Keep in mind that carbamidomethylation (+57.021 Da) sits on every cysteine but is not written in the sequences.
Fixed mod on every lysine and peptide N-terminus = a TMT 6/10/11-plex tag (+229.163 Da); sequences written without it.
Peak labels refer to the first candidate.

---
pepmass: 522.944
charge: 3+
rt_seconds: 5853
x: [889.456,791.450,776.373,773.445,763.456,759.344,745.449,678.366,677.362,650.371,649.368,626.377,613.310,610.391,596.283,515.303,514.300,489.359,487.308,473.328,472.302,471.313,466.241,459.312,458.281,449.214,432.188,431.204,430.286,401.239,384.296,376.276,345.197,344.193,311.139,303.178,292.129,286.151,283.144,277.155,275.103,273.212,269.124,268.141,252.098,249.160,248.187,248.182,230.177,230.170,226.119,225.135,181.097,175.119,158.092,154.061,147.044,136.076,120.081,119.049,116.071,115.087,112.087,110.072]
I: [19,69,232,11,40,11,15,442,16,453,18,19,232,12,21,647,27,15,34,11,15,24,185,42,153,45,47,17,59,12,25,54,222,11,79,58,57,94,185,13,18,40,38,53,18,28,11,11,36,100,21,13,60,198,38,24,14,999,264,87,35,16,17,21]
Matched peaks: 112.09: imm(R-NH3); 120.08: imm(F); 136.08: imm(Y); 158.09: y1-NH3; 175.12: y1; 230.17: cleaved tag; 249.16: YI-CO internal; 277.16: YI internal; 283.14: YF-CO internal; 286.15: y2-NH3; 292.13: YQ internal; 303.18: y2; 311.14: YF internal; 345.20: b1; 430.29: a2; 449.21: y3-NH3; 458.28: b2; 466.24: y3; 487.31: a3; 515.30: b3; 596.28: y4-NH3; 613.31: y4; 650.37: a4; 678.37: b4; 759.34: y5-NH3; 763.46: a5; 773.45: b5-H2O; 776.37: y5; 791.45: b5; 889.46: y6
Match: DLGYIYFYQR
Confidence: 0.99
Modifications: only the fixed ones | Formula: C73[13C]4H108N15[15N]O19 | Monoisotopic mass: 1565.8081 Da | Share of listed intensity explained: 85% | Cleavages seen: 9 of 9 | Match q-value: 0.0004 | Source protein: Ubiquitin carboxyl-terminal hydrolase 5 (USP5, P45974) | Position in protein: 846-855 | Precursor neutral mass: 1565.810 Da | Order not fixed by the main ion series: none

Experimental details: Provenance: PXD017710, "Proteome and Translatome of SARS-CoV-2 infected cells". The sample was sourced from Homo sapiens. Experimental condition: run type: fraction series; material: cells; fraction: 5. The peptides result from digestion with trypsin. MS/MS on Q Exactive HF, fragmentation by HCD.